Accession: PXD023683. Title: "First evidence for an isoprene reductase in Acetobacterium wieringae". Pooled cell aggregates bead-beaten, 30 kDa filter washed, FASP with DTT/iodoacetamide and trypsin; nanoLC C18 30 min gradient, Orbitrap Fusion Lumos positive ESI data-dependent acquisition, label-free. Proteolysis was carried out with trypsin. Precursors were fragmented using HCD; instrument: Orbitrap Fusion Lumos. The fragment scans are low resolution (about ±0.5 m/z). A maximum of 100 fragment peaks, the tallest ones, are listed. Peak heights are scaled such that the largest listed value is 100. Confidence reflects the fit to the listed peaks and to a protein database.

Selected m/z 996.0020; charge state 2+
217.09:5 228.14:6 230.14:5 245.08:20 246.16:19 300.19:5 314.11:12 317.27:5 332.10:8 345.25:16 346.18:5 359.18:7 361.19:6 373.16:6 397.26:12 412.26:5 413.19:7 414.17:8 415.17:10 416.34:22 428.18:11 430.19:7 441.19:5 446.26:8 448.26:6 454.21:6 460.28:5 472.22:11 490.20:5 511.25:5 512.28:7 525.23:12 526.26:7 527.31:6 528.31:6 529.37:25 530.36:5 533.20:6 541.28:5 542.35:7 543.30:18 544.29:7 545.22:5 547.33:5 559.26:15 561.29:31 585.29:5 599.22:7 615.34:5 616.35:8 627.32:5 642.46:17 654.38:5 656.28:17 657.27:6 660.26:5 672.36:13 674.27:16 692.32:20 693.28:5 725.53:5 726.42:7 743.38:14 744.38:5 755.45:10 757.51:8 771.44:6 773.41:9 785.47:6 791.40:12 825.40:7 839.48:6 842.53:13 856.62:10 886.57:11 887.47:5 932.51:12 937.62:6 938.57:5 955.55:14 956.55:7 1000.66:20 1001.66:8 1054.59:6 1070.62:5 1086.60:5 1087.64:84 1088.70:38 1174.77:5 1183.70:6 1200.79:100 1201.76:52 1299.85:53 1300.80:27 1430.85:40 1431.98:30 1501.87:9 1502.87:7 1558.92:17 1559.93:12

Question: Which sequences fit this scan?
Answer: DESTGAMVLSNEDILAVVK
Estimated probability: 99%

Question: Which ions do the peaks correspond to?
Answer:
  1200.79 y11
  1087.64 y10
  1299.85 y12
  1201.76 y11 M+1
  1430.85 y13
  1088.70 y10 M+1
  561.29 b6
  1431.98 y13 M+1
  1300.80 y12 M+1
  529.37 y5
  416.34 y4
  692.32 b7
  1000.66 y9
  245.08 b2
  543.30 b6-H2O
  642.46 y6
  1558.92 y15
  674.27 b7-H2O
  345.25 y3
  314.11 b3-H2O
  791.40 b8
  1559.93 y15 M+1
  472.22 b5-H2O
  886.57 y8
  415.17 b4-H2O
  773.41 b8-H2O
  1501.87 y14
  757.51 y7
  332.10 b3
  1001.66 y9 M+1
  1502.87 y14 M+1
  544.29 b6-H2O M+1
  1183.70 y11-NH3
  533.20 a6
  887.47 y8 M+1
  217.09 a2
  1070.62 y10-NH3
  530.36 y5 M+1
  693.28 b7 M+1
  490.20 b5

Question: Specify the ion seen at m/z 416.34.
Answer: m/z 416.34 corresponds to y4, i.e. the last 4 residues (AVVK), charge 1+.